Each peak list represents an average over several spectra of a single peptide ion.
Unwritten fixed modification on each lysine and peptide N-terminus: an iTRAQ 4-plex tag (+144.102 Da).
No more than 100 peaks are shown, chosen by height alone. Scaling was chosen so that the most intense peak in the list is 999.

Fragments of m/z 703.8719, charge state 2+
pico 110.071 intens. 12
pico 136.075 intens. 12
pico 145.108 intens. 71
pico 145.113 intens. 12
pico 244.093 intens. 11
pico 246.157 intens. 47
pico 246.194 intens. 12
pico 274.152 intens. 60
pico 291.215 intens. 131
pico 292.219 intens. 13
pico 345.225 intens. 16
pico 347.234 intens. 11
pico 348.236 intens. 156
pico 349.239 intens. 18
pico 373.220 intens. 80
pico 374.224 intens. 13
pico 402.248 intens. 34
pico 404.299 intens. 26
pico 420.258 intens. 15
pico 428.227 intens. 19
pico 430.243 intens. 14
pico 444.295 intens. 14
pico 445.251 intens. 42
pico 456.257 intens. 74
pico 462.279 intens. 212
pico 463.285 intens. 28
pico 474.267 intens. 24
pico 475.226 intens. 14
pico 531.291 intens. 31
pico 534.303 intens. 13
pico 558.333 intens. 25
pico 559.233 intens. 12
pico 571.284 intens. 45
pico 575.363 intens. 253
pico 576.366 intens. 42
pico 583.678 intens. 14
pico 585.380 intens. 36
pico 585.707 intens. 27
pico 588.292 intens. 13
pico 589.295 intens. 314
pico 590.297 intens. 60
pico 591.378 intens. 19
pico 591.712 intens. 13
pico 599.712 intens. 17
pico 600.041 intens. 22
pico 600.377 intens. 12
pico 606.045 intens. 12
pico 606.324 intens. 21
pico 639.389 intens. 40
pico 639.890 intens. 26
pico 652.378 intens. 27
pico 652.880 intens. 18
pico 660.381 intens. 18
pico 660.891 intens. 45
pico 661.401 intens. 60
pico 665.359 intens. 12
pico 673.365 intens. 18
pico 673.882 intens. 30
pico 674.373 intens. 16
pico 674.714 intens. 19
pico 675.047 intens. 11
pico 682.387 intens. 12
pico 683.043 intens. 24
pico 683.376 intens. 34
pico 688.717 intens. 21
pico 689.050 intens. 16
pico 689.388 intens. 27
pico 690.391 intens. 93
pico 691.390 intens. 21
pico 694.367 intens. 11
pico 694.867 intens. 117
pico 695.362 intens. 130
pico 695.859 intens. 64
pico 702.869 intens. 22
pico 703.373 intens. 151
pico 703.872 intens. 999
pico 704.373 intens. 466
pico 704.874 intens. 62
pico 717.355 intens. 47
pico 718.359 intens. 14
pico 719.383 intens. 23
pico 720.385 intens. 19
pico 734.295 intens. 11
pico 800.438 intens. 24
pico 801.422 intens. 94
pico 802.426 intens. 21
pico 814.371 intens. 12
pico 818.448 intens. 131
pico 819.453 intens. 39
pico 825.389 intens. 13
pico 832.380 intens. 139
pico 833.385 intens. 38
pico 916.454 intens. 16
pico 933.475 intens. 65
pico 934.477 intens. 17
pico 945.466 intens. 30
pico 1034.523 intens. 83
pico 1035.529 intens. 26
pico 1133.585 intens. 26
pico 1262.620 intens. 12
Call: EVTDQDINGK - 0.99
Modifications: only the fixed ones; Calculated mass: 1405.7293 Da; Intensity explained: 80%; Bonds covered: 9 of 9; Residues the ladder does not order: none
Ion assignments: 145.108: whole tag, 244.093: internal DQ, 246.157: a1, 274.152: b1, 291.215: y1, 292.219: y1 M+1, 345.225: a2, 348.236: y2, 349.239: y2 M+1, 373.220: b2, 374.224: b2 M+1, 445.251: y3-NH3, 456.257: b3-H2O, 462.279: y3, 463.285: y3 M+1, 474.267: b3, 558.333: y4-NH3, 571.284: b4-H2O, 575.363: y4, 576.366: y4 M+1, 589.295: b4, 590.297: b4 M+1, 673.365: y5-NH3, 674.373: y5-NH3 M+1, 690.391: y5, 691.390: y5 M+1, 694.867: p-H2O^2, 695.362: p-NH3^2, 695.859: p-NH3^2 M+1, 703.872: p^2, 704.373: p^2 M+1, 704.874: p^2 M+2, 717.355: b5, 718.359: b5 M+1, 800.438: y6-H2O, 801.422: y6-NH3, 802.426: y6-NH3 M+1, 814.371: b6-H2O, 818.448: y6, 819.453: y6 M+1, 832.380: b6, 833.385: b6 M+1, 916.454: y7-NH3, 933.475: y7, 934.477: y7 M+1, 945.466: b7, 1034.523: y8, 1035.529: y8 M+1, 1133.585: y9

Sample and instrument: Organism: Plasmodium falciparum. Fragmentation mode: HCD.